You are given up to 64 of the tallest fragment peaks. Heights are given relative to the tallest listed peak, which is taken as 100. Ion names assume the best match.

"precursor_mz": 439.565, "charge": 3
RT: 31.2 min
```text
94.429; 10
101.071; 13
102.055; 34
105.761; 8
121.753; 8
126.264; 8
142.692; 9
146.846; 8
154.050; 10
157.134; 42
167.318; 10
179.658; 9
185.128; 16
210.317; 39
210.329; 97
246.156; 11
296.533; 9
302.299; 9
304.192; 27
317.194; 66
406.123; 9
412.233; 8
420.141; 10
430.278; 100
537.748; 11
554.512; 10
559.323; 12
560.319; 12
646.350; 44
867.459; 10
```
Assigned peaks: 246.156 = y2+; 317.194 = y3+; 430.278 = y4+; 559.323 = y5+; 646.350 = y6+; 185.128 = b2+; 157.134 = a2+; 101.071 = imm(Q); 102.055 = imm(E)
Candidate: ALQESAASELAAR [secure, 99%]
Explained intensity: 51%
Protein: ATP synthase gamma chain (atpG, P17253)
Location: 258-270
Species: Synechocystis sp.
Observed mass: 1315.673 Da
Order not fixed by the main ion series: A1-L2, Q3-A7, A12-R13

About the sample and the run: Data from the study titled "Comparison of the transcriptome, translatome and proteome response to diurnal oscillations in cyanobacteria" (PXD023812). Sample origin: Synechocystis sp. PCC 6803 substr. GT-I. Sample conditions: strain: PCC 6803 substrain GT-I; material: cells; medium: BG-11; setting: turbidostat photobioreactor, artificial day-night light regime, 7% CO2. Protein cleavage by trypsin. How were the spectra acquired? On Q Exactive HF, using HCD.